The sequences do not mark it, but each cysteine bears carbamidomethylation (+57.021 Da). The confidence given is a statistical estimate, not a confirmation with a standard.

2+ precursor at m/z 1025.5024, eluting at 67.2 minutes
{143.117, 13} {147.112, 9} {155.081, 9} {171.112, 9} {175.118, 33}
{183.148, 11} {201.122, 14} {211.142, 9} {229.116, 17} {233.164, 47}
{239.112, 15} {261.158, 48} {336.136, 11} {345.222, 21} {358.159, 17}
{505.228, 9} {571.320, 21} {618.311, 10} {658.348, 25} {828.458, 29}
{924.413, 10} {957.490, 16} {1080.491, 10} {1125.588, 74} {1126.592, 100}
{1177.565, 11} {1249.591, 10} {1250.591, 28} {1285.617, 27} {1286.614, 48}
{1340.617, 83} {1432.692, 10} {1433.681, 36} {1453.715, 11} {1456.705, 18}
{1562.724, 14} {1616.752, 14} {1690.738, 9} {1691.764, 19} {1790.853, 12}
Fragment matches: y1 = 175.12 | y3 = 345.22 | y5 = 571.32 | y6 = 658.35 | y8 = 828.46 | y9 = 957.49 | y11 = 1125.59 | y12 = 1285.62 | y13 = 1432.69 | b2 = 261.16 | b5 = 618.31 | a2 = 233.16 | int. VEE = 358.16 | int. VEEF = 505.23 | y11 isotope = 1126.59
Candidate peptides:
1. FIVEEFCPAEGISPEGLR - 99%
Modifications: only the fixed ones
Calculated mass: 2048.9877 Da
Matched intensity: 52%
Cleavages seen: 10 of 17
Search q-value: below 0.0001

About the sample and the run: Origin (species): Phaeodactylum tricornutum. Experimental condition: material: cells. Protease: trypsin. The data come from Q Exactive Plus.